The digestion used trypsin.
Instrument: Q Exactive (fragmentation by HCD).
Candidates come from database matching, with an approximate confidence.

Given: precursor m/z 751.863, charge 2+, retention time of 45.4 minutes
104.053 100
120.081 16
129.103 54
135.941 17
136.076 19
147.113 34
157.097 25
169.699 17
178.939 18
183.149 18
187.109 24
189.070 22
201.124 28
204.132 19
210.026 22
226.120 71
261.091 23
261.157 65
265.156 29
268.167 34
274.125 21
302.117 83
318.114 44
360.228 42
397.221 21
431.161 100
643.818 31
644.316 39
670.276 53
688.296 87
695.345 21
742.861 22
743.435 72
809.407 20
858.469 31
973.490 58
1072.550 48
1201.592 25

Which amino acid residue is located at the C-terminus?
The residue is lysine (K).

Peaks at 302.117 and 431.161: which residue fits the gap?
Delta = 129.044; match: glutamate (E) (residue mass 129.043).

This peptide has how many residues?
It contains 15 residues.

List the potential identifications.
[+42.0106]-AGMEVDDGPTKVGGK
Assignment confidence: 99%
Also possible: none

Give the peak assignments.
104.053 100 immonium M
120.081 16 n/a
129.103 54 y1-H2O
135.941 17 n/a
136.076 19 n/a
147.113 34 y1
157.097 25 int(VG)
169.699 17 n/a
178.939 18 n/a
183.149 18 n/a
187.109 24 y2-NH3
189.070 22 int(GM)
201.124 28 n/a
204.132 19 y2
210.026 22 n/a
226.120 71 n/a
261.091 23 int(ME)
261.157 65 y3
265.156 29 n/a
268.167 34 n/a
274.125 21 a3
302.117 83 b3
318.114 44 int(GME)
360.228 42 y4
397.221 21 n/a
431.161 100 b4
643.818 31 n/a
644.316 39 n/a
670.276 53 n/a
688.296 87 n/a
695.345 21 y14 2+
742.861 22 prec-H2O 2+
743.435 72 y8
809.407 20 n/a
858.469 31 y9
973.490 58 y10
1072.550 48 y11
1201.592 25 y12

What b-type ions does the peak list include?
b3 and b4.

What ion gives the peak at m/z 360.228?
The m/z 360.228 peak is y4, meaning the last 4 residues (VGGK), charge 1+.